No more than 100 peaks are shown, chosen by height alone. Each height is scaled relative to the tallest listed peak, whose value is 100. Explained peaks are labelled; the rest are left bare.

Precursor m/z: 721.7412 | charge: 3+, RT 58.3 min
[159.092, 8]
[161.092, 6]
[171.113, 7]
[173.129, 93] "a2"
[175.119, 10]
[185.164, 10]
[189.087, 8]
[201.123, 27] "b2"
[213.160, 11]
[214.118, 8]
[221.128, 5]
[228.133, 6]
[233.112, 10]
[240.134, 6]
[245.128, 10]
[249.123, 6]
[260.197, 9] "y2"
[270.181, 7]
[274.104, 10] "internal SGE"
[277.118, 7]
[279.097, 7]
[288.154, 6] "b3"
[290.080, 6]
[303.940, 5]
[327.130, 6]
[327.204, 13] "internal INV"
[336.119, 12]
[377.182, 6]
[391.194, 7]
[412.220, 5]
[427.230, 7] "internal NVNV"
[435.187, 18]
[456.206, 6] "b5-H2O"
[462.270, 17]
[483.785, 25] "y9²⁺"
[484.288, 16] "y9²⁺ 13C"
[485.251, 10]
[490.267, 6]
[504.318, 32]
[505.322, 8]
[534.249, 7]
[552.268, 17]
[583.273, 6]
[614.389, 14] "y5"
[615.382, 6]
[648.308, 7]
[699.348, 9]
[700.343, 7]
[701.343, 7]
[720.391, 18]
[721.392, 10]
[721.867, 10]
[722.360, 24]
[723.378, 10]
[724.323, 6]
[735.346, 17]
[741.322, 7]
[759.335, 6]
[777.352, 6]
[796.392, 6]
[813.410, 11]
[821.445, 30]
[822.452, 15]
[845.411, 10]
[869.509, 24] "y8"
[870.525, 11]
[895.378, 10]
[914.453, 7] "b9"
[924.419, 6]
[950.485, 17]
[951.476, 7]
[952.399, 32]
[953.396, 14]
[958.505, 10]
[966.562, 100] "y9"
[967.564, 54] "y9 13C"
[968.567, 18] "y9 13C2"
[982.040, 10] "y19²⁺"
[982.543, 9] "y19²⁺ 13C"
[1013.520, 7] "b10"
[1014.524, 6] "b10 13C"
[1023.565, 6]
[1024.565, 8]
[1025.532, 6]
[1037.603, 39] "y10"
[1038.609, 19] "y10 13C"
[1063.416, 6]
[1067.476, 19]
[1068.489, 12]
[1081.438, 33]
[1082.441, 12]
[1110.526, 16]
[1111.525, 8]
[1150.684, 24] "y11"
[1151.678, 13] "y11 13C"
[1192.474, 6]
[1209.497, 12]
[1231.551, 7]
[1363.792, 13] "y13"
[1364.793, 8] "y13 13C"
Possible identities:
1. SISGEINVNVIAPPSAPKELK - secure, 99%
Mods: none
Molecular formula: C96H163N25O31
Matched intensity: 42%
Backbone bonds with an ion: 10 of 20
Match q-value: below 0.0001
From protein: Titin (Ttn, A2ASS6)
Looks chimeric with: EKDTMATFEC[Carbamidomethyl]ETSEPFIK (3+), giving 504.318 is y4 | 720.391 is y6 | 821.445 is y7 | 924.419 is b8 | 950.485 is y8

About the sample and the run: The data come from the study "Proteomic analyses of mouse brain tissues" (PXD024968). Sample source (organism): Mus musculus. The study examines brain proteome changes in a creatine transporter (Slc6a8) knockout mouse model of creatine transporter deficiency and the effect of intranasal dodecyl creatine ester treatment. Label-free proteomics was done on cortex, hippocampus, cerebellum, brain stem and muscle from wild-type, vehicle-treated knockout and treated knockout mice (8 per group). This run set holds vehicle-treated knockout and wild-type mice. Proteolysis: trypsin. MS instrument: Q Exactive HF | fragmentation: HCD.